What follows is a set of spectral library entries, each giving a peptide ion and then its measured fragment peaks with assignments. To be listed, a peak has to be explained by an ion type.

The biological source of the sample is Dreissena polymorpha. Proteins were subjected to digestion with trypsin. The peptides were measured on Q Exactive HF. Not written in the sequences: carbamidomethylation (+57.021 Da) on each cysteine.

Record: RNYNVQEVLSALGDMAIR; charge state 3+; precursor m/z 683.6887
158.0929 33 y1-NH3+
175.1190 326 y1+
228.1346 33 int(VQ)
258.1086 125 int(QE)
271.1784 38 y2-NH3+
274.6319 71 b4++
286.1391 152 int(LGD)
288.2030 93 y2+
304.0945 51 int(GDM)
324.1676 135 b5++
357.1776 28 int(VQE)
359.2416 60 y3+
375.1338 70 int(GDMA)
388.1948 124 b6++
434.2121 29 b3+
444.2054 90 b7-NH3++
452.7178 380 b7++
490.2814 472 y4+
493.7375 28 b8-NH3++
502.2546 145 b8++
548.2560 272 b4+
605.3103 132 y5+
619.3283 94 a5+
647.3264 393 b5+
662.3304 950 y6+
775.4039 719 y7+
846.4532 319 y8+
876.4322 134 a7+
904.4287 999 b7+
915.4609 36 y9-H2O+
933.4824 628 y9+
975.5023 90 a8+
1003.4948 436 b8+
1046.5681 299 y10+
1088.5851 58 a9+
1116.5746 72 b9+
1185.6096 61 b10-H2O+
1246.6492 36 a11+
1274.6481 153 b11+
Confidence: very high

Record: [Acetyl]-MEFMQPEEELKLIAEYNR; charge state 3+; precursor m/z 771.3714
174.0583 563 b1+
175.1193 260 y1+
227.1036 155 int(PE)
227.1743 178 int(LI)
303.1009 999 b2+
314.1726 190 int(IAE)
450.1697 226 b3+
652.3065 784 y5+
765.3885 605 y6+
802.4222 712 y13++
857.4421 583 y14-H2O++
878.4764 574 y7+
1119.6442 191 y9+
Confidence: very high

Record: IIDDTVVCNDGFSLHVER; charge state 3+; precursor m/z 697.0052
173.1281 102 int(TV-CO)
175.1188 195 y1+
183.1120 28 int(TV-H2O)
199.0720 22 int(DT-H2O)
199.1805 999 a2+
201.1232 127 int(TV)
203.0654 21 int(DD-CO)
217.0818 79 int(DT)
227.1754 227 b2+
229.1178 59 int(ID)
231.0612 126 int(DD)
232.1129 21 int(VC-CO)
260.1050 92 int(VC)
270.6480 52 y4++
275.0802 32 int(CN)
298.1401 141 int(DTV-H2O)
304.1613 199 y2+
314.0980 421 int(DDT-H2O)
316.1500 31 int(DTV)
332.1089 392 int(DDT)
342.2027 30 b3+
344.1453 69 int(IDD)
390.1067 91 int(CND)
403.2296 181 y3+
431.1765 211 int(DDTV)
445.1910 63 int(IDDT)
447.1277 28 int(CNDG)
489.1741 25 int(VCND)
540.2881 375 y4+
587.2825 22 y10++
653.3768 141 y5+
658.7902 63 y11-NH3++
667.3021 145 y11++
716.8370 129 y12++
740.4046 363 y6+
766.3702 26 y13++
887.4725 142 y7+
944.4944 532 y8+
1059.5259 225 y9+
1156.5428 72 y10-NH3+
1173.5621 371 y10+
1315.5953 26 y11-H2O+
1316.5765 96 y11-NH3+
1333.5935 662 y11+
1415.6335 61 y12-NH3+
1432.6632 400 y12+
Confidence: very high

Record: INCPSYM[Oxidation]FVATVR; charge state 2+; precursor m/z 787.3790
120.0805 31 imm F
133.0429 412 imm C(cam)
136.0753 70 imm Y
167.0803 19 int(PS-H2O)
175.1189 189 y1+
185.0910 28 int(PS)
200.1391 24 a2+
211.1070 88 b2-NH3+
228.1340 499 b2+
247.0850 30 int(NC-CO)
258.0894 32 int(CP)
274.1869 30 y2+
275.0810 109 int(NC)
327.1097 49 int(CPS-H2O)
345.1231 95 int(CPS)
360.1693 72 a3+
371.1367 55 b3-NH3+
375.2335 83 y3+
388.1633 215 b3+
446.2718 213 y4+
545.3383 86 y5+
561.7971 23 y10-CH4SO++
593.7990 174 y10++
641.8126 31 y11-CH4SO++
664.8093 58 y11-H2O++
673.8124 25 y11++
692.4092 222 y6+
775.4447 216 y7-CH4SO+
839.4410 175 y7+
938.5054 135 y8-CH4SO+
1002.4970 114 y8+
1025.5433 172 y9-CH4SO+
1089.5449 116 y9+
1122.5927 999 y10-CH4SO+
1186.5905 408 y10+
1282.6284 125 y11-CH4SO+
1346.6165 29 y11+
Confidence: very high

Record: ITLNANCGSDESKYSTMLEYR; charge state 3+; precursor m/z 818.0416
175.1186 285 y1+
186.0885 93 int(NA)
187.1435 999 a2+
197.1279 557 b2-H2O+
200.1385 75 int(LN-CO)
215.1388 523 b2+
228.1337 204 int(LN)
233.0949 437 int(TM)
275.0791 87 int(NC)
293.1115 91 int(EY)
310.2116 109 b3-H2O+
338.1827 553 y2+
400.2194 60 int(TLNA)
467.2219 238 y3+
580.3080 301 y4+
711.3470 237 y5+
812.3972 206 y6+
899.4299 699 y7+
913.3853 89 y15++
970.4095 356 y16++
1005.9328 202 y17++
1045.4614 87 y8-NH3+
1062.4930 983 y8+
1062.9509 276 y18++
1119.4895 102 y19++
1190.5881 276 y9+
1277.6213 443 y10+
1406.6536 206 y11+
1521.6788 99 y12+
1665.7583 160 y14+
1666.7539 217 y14+ isotope
Confidence: very high